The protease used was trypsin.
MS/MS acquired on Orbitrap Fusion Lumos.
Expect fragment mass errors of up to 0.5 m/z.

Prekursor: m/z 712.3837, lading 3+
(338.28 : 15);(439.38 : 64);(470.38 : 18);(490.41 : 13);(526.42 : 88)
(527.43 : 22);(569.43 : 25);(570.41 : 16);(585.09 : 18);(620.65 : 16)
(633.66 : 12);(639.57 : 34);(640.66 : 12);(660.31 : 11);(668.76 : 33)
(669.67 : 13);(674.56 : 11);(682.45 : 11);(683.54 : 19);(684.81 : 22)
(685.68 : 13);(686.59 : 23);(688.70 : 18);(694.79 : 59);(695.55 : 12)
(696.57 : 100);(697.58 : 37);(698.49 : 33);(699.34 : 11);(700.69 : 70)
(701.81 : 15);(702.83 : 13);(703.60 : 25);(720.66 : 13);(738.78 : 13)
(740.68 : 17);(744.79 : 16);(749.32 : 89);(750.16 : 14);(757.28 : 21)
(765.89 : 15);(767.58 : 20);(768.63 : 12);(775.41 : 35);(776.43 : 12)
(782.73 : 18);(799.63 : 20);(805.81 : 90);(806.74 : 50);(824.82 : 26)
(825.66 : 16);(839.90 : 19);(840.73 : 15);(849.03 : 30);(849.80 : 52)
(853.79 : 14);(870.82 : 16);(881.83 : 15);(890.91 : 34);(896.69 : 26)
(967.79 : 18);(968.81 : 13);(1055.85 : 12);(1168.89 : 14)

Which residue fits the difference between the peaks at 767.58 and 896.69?
The step is 129.11; glutamate (E) has residue mass 129.04 and matches it.

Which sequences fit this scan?
ESTGLVVLANALAEAGLSTYR
Reliability: very strong
Other possibilities: none

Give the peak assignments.
338.28  y2
439.38  y3
470.38  b5-H2O
526.42  y4
527.43  y4 M+1
569.43  b6-H2O
585.09  b12^2
620.65  b13^2
633.66  y12^2
639.57  y5
640.66  y5 M+1
686.59  b7
696.57  y6
697.58  y6 M+1
720.66  b15^2
749.32  b16^2
767.58  y7
768.63  y7 M+1
775.41  y15^2
799.63  b8
805.81  b17^2
824.82  y16^2
849.03  b18^2
890.91  b19-H2O^2
896.69  y8
967.79  y9
968.81  y9 M+1
1055.85  b11
1168.89  b12

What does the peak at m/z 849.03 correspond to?
At m/z 849.03 the ion is b18^2, which denotes the first 18 residues (ESTGLVVLANALAEAGLS), charge 2+.

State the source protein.
Serine aminopeptidase S33 domain-containing protein (SELMODRAFT_447411, D8SZ83), residues 51 to 71 (other genes whose proteins hold it: 1).

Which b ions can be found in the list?
b7, b8, b11, b12, b13, b15, b16, b17 and b18.

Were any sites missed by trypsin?
The peptide contains none.